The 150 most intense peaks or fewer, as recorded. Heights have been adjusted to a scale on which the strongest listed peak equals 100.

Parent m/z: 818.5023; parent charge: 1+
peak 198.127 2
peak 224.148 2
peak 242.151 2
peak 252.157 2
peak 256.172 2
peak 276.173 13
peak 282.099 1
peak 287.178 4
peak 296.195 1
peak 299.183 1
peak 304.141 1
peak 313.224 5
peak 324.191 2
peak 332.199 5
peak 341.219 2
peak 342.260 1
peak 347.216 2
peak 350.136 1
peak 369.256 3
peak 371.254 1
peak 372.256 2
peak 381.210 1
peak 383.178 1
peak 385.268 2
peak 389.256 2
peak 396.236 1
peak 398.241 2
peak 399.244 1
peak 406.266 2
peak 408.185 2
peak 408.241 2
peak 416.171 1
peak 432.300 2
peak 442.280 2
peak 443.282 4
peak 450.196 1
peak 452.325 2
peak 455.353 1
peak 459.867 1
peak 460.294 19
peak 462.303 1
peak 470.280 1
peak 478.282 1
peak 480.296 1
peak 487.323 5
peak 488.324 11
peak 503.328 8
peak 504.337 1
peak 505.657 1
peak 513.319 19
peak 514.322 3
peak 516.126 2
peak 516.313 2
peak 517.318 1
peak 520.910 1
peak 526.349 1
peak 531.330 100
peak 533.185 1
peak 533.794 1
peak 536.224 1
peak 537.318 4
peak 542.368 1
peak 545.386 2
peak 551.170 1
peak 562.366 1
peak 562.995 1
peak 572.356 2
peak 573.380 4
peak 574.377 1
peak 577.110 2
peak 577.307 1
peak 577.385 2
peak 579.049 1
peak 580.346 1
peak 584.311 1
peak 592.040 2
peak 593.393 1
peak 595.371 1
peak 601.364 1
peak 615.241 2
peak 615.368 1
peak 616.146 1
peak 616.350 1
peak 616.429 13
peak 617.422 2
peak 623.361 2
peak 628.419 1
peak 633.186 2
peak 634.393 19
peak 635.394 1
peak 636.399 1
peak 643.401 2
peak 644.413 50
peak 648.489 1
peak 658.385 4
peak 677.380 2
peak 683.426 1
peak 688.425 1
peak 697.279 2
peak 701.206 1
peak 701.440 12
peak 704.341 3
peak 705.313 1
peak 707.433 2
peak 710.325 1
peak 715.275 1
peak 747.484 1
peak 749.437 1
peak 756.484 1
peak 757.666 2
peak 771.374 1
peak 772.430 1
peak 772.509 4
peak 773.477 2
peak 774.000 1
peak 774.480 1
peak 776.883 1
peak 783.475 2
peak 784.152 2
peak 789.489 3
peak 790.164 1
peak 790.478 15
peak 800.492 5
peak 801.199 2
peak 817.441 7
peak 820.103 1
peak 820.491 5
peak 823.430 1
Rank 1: ALFKAIGV 0.90
Formula: C40H67N9O9
Precursor error: -13.6 ppm
Explained intensity: 58%
Bond coverage: 7 of 7
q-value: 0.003
Source protein: Transitional endoplasmic reticulum ATPase (VCP, P55072)
Organism: Homo sapiens
Order taken from the database: none
Explained peaks: 531.330 (b5), 644.413 (b6), 634.393 (y6), 513.319 (b5-H2O), 460.294 (b4), 276.173 (FK internal), 701.440 (b7), 503.328 (a5), 313.224 (KAI internal), 487.323 (y5), 800.492 (parent-H2O), 332.199 (b3), 514.322 (b5-H2O M+1), 389.256 (LFK internal), 341.219 (y4-H2O), 432.300 (a4), 442.280 (b4-H2O), 242.151 (AIG internal), 635.394 (y6 M+1), 747.484 (y7), 504.337 (a5 M+1), 683.426 (b7-H2O), 636.399 (y6 M+2)

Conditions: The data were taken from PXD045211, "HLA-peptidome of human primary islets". This sample is of Homo sapiens origin. Sample details: material: pancreatic islets; clinical group: non-diabetic donor; treatment: none (untreated); extract: HLA class I-bound peptides (W6/32 immunoprecipitation). Peptides analyzed as is, no protease digest. Acquisition instrument: timsTOF SCP.